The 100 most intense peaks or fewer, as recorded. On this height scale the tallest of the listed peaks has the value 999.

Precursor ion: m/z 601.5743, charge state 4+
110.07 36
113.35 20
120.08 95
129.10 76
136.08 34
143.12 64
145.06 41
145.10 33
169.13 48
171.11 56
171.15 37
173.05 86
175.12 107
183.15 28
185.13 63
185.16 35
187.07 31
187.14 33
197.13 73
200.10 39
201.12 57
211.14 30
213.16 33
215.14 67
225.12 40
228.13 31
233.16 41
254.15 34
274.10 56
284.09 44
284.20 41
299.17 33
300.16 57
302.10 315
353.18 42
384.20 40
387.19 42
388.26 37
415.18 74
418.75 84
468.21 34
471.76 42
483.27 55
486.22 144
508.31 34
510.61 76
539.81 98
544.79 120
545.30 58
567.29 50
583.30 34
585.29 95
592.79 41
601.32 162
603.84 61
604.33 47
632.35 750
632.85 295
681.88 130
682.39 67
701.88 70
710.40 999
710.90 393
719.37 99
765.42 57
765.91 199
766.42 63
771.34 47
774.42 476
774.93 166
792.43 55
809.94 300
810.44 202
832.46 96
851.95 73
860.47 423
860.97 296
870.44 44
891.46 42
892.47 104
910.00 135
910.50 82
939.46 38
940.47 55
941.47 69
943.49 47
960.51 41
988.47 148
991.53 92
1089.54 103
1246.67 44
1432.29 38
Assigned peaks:
mz,ion
710.40,y13 2+
632.35,y11 2+
774.42,y14 2+
860.47,y16 2+
710.90,y13 2+ isotope
302.10,b3
809.94,y15 2+
860.97,y16 2+ isotope
632.85,y11 2+ isotope
810.44,y15 2+ isotope
765.91,y14-NH3 2+
774.93,y14 2+ isotope
486.22,b5
910.00,y17 2+
681.88,y12 2+
175.12,y1
539.81,y9 2+
585.29,b6
173.05,b2
418.75,y7 2+
910.50,y17 2+ isotope
415.18,b4
851.95,y16-NH3 2+
197.13,PV internal
701.88,y13-NH3 2+
682.39,y12 2+ isotope
143.12,AV-CO internal
185.13,IA internal
603.84,y10 2+
765.42,y14-H2O 2+
201.12,VT internal
300.16,GEI internal
274.10,a3
171.11,AV internal
483.27,y8 2+
169.13,PV-CO internal
604.33,y10 2+ isotope
284.09,b3-H2O
1246.67,y11-NH3
387.19,a4
145.06,a2
284.20,IAV internal
200.10,AQ internal
110.07,immonium H
468.21,b5-H2O
299.17,GQL internal
187.07,GE internal
Peptide candidates:
1. DGEIAVVTAQGVGQLEATRPVHR - 0.99
Modified residues: none | Calculated mass: 2402.2666 Da | Explained intensity: 73% | Cleavages seen: 16 of 22 | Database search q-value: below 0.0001 | From protein: glutamine--fructose-6-phosphate transaminase (isomerizing) (TGME49_231350, S8F2U3) | Protein's organism: Toxoplasma gondii | Observed mass: 2402.268 Da | Residues whose order the peaks leave open: D1-G2, A17-H22

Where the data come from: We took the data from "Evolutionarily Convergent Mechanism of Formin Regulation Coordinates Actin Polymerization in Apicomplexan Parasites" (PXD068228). Source organism: Toxoplasma gondii ME49. Sample conditions: strain: ME49; extract: in-gel tryptic digest. Cleavage enzyme: trypsin. Spectrometer: Orbitrap Eclipse.